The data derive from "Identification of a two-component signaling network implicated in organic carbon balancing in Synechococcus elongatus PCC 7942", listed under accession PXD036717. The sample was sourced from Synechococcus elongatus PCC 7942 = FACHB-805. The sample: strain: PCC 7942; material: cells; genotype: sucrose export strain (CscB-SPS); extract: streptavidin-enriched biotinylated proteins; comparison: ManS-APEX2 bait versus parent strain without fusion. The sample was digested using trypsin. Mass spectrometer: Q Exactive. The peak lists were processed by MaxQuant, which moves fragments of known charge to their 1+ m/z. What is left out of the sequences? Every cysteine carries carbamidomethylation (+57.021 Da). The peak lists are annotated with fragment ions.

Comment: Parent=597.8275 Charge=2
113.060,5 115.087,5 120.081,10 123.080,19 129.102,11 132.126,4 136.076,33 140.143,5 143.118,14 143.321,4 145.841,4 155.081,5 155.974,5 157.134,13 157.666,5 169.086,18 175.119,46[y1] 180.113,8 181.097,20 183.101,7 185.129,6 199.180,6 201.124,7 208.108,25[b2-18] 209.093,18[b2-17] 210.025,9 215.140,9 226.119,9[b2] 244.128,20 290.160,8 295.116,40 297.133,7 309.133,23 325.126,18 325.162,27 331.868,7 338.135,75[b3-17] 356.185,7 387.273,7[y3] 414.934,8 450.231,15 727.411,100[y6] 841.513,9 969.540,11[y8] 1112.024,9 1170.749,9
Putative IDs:
  QPELPQDIVR (probable, 90%)
Modifications: none
Chemical formula: C52H87N15O17
Monoisotopic mass: 1193.6404 Da
Error: +0.0 ppm
Backbone bonds with an ion: 4 of 9